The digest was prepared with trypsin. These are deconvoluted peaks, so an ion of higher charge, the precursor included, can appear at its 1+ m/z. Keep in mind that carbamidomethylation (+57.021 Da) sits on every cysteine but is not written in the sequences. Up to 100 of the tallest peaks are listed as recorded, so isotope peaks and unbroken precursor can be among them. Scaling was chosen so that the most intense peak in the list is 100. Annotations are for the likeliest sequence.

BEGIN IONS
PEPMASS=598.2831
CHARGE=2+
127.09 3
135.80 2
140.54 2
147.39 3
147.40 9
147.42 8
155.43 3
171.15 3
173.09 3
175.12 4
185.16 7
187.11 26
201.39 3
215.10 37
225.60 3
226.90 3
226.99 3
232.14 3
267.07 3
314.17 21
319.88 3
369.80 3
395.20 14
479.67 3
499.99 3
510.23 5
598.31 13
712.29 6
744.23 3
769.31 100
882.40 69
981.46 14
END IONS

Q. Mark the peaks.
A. 175.12 is y1 | 187.11 is a2 | 215.10 is b2 | 232.14 is y2 | 314.17 is b3 | 395.20 is y3 | 510.23 is y4 | 712.29 is y6 | 769.31 is y7 | 882.40 is y8 | 981.46 is y9

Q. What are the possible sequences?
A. DVVLGSDDYGR
Probability: 99%

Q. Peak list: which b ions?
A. b2 and b3.